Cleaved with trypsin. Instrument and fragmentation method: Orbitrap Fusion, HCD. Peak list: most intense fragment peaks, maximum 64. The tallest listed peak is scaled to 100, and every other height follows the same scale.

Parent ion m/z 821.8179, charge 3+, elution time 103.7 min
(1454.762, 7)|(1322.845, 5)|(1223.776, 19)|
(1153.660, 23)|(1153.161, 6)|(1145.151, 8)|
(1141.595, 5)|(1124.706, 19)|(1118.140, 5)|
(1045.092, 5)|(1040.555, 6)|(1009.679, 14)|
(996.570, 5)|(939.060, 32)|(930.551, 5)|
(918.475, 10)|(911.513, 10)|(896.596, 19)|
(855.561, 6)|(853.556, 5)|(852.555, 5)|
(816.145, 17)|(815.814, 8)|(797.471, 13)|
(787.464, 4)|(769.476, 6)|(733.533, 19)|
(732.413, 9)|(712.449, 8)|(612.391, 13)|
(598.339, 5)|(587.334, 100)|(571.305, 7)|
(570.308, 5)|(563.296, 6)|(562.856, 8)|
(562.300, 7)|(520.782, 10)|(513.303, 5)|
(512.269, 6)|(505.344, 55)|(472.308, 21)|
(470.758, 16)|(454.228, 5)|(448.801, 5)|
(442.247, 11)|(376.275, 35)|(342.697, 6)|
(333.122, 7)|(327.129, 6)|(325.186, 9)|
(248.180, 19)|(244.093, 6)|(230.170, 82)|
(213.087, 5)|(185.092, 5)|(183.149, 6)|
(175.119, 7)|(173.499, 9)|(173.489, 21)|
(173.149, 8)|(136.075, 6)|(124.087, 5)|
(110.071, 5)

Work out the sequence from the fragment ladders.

The precursor, m/z 821.8179 with charge state 3+, has neutral mass 2462.432 Da.

y series | from C-terminus | start H2O + H+ (19.018):
y1 376.275: +357.257 = K(+229.16)
y2 733.533: +357.258 = K(+229.16)
y3 896.596: +163.063 = Y
y4 1009.679: +113.083 = L/I
y5 1124.706: +115.027 = D
y6 1223.776: +99.070 = V
y7 1322.845: +99.069 = V
Going from the last y ion to the whole peptide (MH+): 1140.59 = unidentified residues

b ions in order from the N-terminus, measured from a proton (1.007):
b2 472.308: +471.301 = a gap that could be K(+229.16) + N
b3 587.334: +115.026 = D
b5 797.471: +210.137 = a gap that could be L/I + P
b6 911.513: +114.042 = N
b7 1040.555: +129.042 = E
b8 1141.595: +101.040 = T
b? 1454.762: +313.167 = unidentified residues

So far the sequence reads [471.301 Da]D[210.137 Da]NETVVDLYK(tmt)K(tmt), with masses in place of the unread parts. Each L may be isoleucine.

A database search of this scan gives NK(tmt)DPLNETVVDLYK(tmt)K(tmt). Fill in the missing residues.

471.301 = NK(tmt) (calculated 471.301)
210.137 = PL (calculated 210.137)
Calculated mass 2462.435 Da; observed 2462.432 Da.

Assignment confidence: 0.99
Assigned peaks: 136.075 Imm-Y, 185.092 internal DP-CO, 213.087 internal DP, 230.170 cleaved tag, 244.093 internal NE, 325.186 internal PLN, 342.697 b4^2, 376.275 y1, 448.801 y3^2, 454.228 internal PLNE, 472.308 b2, 505.344 y4^2, 512.269 b7-NH3^2, 520.782 b7^2, 562.300 b8-H2O^2, 562.856 y5^2, 570.308 b3-NH3, 571.305 b8^2, 587.334 b3, 612.391 y6^2, 712.449 y8^2, 733.533 y2, 769.476 a5, 797.471 b5, 815.814 precursor-H2O^3, 816.145 precursor-NH3^3, 896.596 y3, 911.513 b6, 930.551 y12-NH3^2, 939.060 y12^2, 996.570 y13^2, 1009.679 y4, 1040.555 b7, 1124.706 y5, 1141.595 b8, 1223.776 y6, 1322.845 y7, 1454.762 b11